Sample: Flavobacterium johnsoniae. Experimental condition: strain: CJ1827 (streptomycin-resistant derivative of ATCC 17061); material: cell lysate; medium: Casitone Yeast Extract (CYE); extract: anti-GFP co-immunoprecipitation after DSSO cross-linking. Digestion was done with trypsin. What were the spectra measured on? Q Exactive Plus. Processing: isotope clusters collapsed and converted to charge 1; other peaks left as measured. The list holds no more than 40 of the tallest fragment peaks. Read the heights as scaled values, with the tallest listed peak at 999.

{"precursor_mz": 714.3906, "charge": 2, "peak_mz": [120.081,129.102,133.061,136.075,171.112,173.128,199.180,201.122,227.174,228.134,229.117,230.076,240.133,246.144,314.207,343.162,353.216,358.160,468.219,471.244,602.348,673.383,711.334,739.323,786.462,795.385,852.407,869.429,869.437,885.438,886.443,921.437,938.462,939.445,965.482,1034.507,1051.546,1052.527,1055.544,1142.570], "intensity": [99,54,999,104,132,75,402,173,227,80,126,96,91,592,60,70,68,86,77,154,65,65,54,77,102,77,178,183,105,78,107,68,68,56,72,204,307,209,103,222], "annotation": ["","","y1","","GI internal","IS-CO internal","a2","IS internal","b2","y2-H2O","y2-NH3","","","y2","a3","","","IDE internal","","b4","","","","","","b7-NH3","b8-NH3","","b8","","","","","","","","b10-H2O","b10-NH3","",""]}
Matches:
1. LIDELNNGISIIN 90%
Mods: none
Calculated mass: 1426.7668 Da
Bonds covered: 5 of 12
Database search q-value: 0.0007
Source protein: Uncharacterized protein (SAMN05444388_10644, A0A1M5PU15)
Protein's organism: Flavobacterium johnsoniae
Precursor neutral mass: 1426.767 Da